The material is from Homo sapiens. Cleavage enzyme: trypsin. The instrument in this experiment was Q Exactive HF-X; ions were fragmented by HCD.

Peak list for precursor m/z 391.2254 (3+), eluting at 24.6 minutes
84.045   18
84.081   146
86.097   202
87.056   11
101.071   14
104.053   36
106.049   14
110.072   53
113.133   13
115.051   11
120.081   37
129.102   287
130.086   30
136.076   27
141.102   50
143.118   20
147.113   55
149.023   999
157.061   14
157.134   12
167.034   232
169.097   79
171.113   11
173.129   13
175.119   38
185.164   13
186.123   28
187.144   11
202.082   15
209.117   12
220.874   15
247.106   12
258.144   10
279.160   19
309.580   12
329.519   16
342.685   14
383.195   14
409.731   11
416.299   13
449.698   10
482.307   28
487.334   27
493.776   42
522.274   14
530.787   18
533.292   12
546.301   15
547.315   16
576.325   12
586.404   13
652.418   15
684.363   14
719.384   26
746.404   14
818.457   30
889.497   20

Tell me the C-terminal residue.
It is lysine (K).

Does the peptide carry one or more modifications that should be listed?
Negative.

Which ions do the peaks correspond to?
| m/z | ion |
|---|---|
| 147.113 | y(1) |
| 416.299 | y(3) |
| 719.384 | y(6) |
| 818.457 | y(7) |
| 409.731 | y(7)^2 |
| 889.497 | y(8) |
| 493.776 | y(9)^2 |
| 329.519 | y(9)^3 |
| 186.123 | b(2) |
| 129.102 | y(1)-18 |
| 130.086 | y(1)-17 |
| 169.097 | b(2)-17 |
| 84.081 | Imm-K-17 |
| 86.097 | Imm-L/I |
| 104.053 | Imm-M |

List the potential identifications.
#1 GKPAVGDMLRK (confidence 99%)